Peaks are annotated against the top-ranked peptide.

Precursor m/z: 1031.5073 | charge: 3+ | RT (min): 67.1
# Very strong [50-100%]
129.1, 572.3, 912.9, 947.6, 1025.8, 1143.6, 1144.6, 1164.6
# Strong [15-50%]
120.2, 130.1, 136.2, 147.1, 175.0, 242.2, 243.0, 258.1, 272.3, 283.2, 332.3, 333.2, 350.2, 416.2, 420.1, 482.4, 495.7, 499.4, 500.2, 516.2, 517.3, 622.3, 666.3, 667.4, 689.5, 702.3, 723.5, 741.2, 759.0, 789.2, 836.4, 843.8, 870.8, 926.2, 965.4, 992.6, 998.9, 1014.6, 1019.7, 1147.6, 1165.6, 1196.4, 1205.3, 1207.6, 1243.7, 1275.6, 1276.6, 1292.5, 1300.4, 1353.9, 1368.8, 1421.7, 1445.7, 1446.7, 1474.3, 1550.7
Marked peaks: 147.1 [y1 +K]; 416.2 [y3 +RL]; 517.3 [y4 +T]; 947.6 [y8]; 1147.6 [y10 +EA]; 1275.6 [y11 +Q]; 1445.7 [y13 +GL]; 723.5 [y13^2]; 759.0 [y14^2 +A]; 1300.4 [y24^2]; 1368.8 [y25^2 +H]; 912.9 [y25^3]; 258.1 [b2 +EQ]; 836.4 [b8]; 965.4 [b9 +E]; 789.2 [b14^2]; 129.1 [y1-H2O]; 242.2 [y2-H2O]; 998.9 [y18-H2O^2]; 843.8 [b16-H2O^2]; 1025.8 [prec-H2O^3]; 1276.6 [y11 isotope]; 1446.7 [y13 isotope]
Peptide call: EQVHQ[Deamidated]GGVELQQLEAGLQEAGEEDTRLK
Confidence: very low
Not ruled out: EQVHQGGVELQQ[Deamidated]LEAGLQEAGEEDTRLK (very low); EQVHQGGVELQQLEAGLQ[Deamidated]EAGEEDTRLK (very low); EQ[Deamidated]VHQGGVELQQLEAGLQEAGEEDTRLK (very low)

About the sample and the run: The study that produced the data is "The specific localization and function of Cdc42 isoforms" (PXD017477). Organism of origin: Homo sapiens. Recorded for this sample: strain: HEK; material: cell lysate; extract: GFP-Trap immunoprecipitation, on-bead trypsin/LysC digest; time: 2 days after transfection. Digested with trypsin. Peptides were fragmented with HCD and the spectra were recorded on Orbitrap Fusion. The fragment scans are low resolution (about ±0.5 m/z).